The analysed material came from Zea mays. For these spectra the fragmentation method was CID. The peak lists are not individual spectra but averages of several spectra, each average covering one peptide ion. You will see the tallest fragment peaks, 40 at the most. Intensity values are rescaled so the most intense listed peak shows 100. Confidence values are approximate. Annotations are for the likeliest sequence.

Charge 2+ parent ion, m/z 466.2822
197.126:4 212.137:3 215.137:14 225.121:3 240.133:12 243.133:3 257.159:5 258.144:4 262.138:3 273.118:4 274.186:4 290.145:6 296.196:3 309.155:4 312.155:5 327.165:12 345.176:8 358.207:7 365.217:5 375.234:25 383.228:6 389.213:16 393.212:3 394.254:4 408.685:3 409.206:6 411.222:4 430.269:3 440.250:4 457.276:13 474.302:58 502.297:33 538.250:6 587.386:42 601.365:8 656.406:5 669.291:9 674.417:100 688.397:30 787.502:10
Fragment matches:
b3-H2O 240.133
y2-NH3 257.159
b3 258.144
y2 274.186
b4-H2O 327.165
b4 345.176
y3-NH3 358.207
y3 375.234
y7 2+ 394.254
b5-H2O 440.250
precursor-H2O 2+ 457.276
y4 474.302
y5 587.386
y6-H2O 656.406
y6 674.417
y7 787.502
Best hit: GSLSLVTVR (prob. 99%)
Chemical formula: C40H74N12O13 | Share of listed intensity explained: 63% | Cleavages seen: 6 of 8